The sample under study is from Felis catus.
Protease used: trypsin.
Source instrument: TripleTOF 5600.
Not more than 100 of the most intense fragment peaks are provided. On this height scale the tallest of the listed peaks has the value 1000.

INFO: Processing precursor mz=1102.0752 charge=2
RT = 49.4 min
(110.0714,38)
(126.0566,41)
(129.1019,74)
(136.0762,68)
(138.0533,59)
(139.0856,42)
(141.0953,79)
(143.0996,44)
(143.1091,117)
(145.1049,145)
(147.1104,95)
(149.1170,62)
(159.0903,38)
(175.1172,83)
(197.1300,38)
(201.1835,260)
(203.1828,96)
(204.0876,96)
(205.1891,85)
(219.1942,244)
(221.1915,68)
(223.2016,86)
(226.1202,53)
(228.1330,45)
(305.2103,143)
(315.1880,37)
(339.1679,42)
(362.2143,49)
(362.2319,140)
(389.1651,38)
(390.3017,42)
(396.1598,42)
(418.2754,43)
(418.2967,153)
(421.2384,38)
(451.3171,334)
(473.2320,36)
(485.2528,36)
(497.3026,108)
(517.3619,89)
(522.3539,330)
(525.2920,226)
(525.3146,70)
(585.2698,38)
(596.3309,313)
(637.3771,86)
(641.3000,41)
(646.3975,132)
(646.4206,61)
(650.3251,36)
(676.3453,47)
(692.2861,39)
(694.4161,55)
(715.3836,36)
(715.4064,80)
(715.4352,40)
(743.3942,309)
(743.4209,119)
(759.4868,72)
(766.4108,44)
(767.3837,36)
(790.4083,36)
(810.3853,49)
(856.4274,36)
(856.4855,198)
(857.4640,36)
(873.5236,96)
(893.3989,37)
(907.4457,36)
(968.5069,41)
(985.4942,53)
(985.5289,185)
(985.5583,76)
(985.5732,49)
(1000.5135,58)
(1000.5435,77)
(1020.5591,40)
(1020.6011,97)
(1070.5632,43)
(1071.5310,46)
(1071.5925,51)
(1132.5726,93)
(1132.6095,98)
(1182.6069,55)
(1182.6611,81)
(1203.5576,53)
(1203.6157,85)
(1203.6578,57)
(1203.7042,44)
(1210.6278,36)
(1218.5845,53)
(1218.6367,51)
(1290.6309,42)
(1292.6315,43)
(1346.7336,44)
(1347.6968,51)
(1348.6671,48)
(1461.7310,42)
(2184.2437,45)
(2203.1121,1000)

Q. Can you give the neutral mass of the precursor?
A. Applying (m/z − 1.00728) × 2 yields 2202.136 Da.

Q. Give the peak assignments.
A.
* 136.08 = Y immonium
* 305.21 = whole tag
* 362.23 = b1
* 451.32 = y1
* 497.30 = a2
* 522.35 = y2
* 525.29 = b2
* 596.33 = b3
* 637.38 = y3
* 715.41 = a4
* 743.39 = b4
* 766.41 = y4
* 856.49 = b5
* 985.53 = b6
* 1000.51 = y6
* 1132.61 = b7
* 1203.62 = b8
* 1218.64 = y8
* 1347.70 = y9

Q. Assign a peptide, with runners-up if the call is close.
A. (+304.21)-GYAFIEFASFEDAK(+304.21) (0.99)

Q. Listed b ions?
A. b1, b2, b3, b4, b5, b6, b7 and b8.

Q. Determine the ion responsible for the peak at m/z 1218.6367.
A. m/z 1218.6367 is y8: the last 8 residues (FASFEDAK), charge 1+.

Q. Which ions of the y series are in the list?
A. y1, y2, y3, y4, y6, y8 and y9.